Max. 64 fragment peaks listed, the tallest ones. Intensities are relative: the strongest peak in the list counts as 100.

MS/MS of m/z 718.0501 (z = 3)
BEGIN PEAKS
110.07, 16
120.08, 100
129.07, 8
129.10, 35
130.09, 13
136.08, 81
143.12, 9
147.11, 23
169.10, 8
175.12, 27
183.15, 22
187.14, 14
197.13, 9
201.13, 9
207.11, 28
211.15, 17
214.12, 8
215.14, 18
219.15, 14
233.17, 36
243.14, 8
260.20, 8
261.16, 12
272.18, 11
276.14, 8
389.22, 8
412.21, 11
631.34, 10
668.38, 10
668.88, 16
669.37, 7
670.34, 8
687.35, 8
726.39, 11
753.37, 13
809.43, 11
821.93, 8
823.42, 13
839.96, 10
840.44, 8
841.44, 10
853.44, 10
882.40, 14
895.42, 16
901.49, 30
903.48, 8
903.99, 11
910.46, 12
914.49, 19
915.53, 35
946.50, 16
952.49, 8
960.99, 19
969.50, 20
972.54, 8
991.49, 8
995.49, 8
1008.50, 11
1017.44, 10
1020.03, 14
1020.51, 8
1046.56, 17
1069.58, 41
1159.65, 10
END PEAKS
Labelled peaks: y1 +R 175.12; y2 +P 272.18; y8 901.49; y9 +A 972.54; y10 +P 1069.58; y15²⁺ 841.44; y17³⁺ +PL 631.34; b2 +FL 261.16; b8 946.50; y4-NH3²⁺ 207.11; y15-CH4SO²⁺ 809.43; b15-NH3²⁺ 853.44; a2 233.17; imm. H 110.07; imm. F 120.08
Candidate: FLPLLM[Oxidation]TNHPAPNLFGTPR
Probability correct: 0.90
Mods: oxidation on M6 | Calculated mass: 2151.1299 Da | Explained intensity: 35% | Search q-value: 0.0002 | Protein: DNA polymerase epsilon subunit 2 (POLE2, P56282) | Location: 106-124 | Protein's organism: Homo sapiens | Neutral mass: 2151.128 Da | Residues the ladder does not order: F1-L2, P3-L4, L5-N8, P12-T17

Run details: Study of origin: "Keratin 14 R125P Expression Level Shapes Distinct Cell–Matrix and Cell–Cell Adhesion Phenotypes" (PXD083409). The sample was prepared from Homo sapiens. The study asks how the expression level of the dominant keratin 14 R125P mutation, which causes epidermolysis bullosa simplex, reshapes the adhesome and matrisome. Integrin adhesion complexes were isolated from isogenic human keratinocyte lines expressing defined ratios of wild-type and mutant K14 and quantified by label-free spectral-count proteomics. Experimental condition: material: integrin adhesion complexes from keratinocytes; time: 72 h culture; extract: DTBP-crosslinked integrin adhesion complex isolation, in-gel trypsin digestion. Digestion: trypsin. Instrument used: Q Exactive HF.